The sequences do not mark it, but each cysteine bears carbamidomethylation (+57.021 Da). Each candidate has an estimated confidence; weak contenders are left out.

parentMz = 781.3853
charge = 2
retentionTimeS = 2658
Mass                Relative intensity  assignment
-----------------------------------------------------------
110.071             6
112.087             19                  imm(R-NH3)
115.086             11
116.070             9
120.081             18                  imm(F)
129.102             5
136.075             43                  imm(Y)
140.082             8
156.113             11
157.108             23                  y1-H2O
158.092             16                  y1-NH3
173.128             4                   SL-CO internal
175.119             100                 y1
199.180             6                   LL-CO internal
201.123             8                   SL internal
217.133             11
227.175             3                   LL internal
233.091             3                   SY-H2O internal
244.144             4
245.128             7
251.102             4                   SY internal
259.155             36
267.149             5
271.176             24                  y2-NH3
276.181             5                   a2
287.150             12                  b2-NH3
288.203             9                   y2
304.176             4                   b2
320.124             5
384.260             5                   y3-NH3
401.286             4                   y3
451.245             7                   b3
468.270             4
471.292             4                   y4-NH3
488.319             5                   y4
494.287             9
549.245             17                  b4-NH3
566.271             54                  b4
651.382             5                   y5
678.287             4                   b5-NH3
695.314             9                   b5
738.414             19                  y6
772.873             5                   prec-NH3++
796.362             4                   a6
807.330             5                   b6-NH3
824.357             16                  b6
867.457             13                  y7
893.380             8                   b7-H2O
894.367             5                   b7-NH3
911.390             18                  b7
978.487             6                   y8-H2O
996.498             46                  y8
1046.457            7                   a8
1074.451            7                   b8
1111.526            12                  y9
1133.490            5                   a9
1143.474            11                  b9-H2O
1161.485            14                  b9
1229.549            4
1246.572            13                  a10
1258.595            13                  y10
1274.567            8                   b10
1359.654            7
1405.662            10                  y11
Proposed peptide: RFFDEESYSLLR (confidence 99%)
Monoisotopic mass: 1560.7573 Da
Mass error: -0.8 ppm
Backbone bonds with an ion: 11 of 11
Protein: Translocon-associated protein subunit delta (SSR4, P51571)
Location: 105-116
Stretches of unproven order: none

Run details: Source species: Homo sapiens. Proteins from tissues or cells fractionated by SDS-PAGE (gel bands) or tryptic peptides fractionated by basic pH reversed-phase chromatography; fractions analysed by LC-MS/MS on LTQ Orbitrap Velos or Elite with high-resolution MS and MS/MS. For these spectra the fragmentation method was HCD.